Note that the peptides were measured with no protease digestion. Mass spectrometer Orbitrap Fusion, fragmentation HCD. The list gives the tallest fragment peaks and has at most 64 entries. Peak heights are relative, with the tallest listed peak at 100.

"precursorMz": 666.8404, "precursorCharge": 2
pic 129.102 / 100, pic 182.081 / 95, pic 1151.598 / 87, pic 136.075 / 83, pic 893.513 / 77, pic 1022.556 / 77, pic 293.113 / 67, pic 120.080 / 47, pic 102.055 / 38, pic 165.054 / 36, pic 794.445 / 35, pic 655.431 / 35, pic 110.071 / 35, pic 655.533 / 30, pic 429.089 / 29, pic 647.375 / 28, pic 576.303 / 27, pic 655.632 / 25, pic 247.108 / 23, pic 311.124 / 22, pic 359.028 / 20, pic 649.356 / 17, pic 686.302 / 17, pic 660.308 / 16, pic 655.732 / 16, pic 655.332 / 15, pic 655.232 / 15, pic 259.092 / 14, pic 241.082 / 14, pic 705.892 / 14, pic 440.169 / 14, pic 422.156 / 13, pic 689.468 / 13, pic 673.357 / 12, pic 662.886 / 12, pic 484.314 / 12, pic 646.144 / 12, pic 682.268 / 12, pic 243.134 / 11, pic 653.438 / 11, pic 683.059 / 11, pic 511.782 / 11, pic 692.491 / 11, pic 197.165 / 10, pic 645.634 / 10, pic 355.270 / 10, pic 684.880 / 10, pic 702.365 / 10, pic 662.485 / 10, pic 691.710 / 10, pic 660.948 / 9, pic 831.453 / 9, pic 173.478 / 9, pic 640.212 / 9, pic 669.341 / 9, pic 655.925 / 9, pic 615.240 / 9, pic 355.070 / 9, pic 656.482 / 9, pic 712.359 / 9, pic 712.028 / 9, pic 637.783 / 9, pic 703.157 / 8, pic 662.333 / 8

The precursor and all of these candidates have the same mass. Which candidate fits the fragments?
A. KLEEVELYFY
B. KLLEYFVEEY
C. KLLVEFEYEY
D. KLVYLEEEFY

Choose B, KLLEYFVEEY.

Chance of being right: 99%
Peak assignments:
102.055 imm E
120.080 imm F
136.075 imm Y
182.081 y1
241.082 internal-EE-H2O
243.134 internal-LE
259.092 internal-EE
293.113 y2-H2O
311.124 y2
355.270 b3
422.156 y3-H2O
440.169 y3
484.314 b4
511.782 b8++
576.303 b9++
647.375 b5
686.302 y5
794.445 b6
893.513 b7
1022.556 b8
1151.598 b9